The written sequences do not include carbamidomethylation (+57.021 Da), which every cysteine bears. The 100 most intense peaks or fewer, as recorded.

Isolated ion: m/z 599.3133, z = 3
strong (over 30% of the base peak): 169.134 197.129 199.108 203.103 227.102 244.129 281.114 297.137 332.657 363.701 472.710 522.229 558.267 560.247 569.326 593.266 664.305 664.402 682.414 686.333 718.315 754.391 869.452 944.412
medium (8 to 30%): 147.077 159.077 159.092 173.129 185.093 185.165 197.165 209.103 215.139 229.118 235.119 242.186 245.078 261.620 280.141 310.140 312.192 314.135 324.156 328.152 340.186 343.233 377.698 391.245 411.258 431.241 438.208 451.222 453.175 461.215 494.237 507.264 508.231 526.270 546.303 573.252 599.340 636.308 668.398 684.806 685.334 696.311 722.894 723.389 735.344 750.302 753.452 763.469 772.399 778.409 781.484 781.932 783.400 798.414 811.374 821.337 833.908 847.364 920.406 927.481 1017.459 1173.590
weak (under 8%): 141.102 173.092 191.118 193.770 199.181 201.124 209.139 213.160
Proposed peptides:
  IKTPEIVAPESAHAAFD, probability 0.99
Modified residues: none
Calculated mass: 1794.9152 Da
Precursor mass error: +1.6 ppm
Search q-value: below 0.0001
Protein: Sphingosine-1-phosphate lyase 1 (Sgpl1, Q8R0X7)
Species: Mus musculus
Neutral mass: 1794.918 Da
Residues whose order the peaks leave open: I1-K2, P4-E5, S11-A12, H13-A14, F16-D17
Peaks accounted for:
242.186 b2
280.141 int AHA
281.114 y2
310.140 int TPE-H2O
314.135 int PES
328.152 int TPE
340.186 int PEI
343.233 b3
391.245 b7^2+
472.710 y9^2+
508.231 y10^2+
522.229 int PESAH
560.247 y5
569.326 b5
593.266 int PESAHA
664.402 b6-H2O
682.414 b6
718.315 y7
722.894 b14^2+
763.469 b7-H2O
781.484 b7
847.364 y8
944.412 y9

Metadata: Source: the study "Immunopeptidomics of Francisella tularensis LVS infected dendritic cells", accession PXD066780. Digestion protocol: none (no protease). MS instrument: Q Exactive.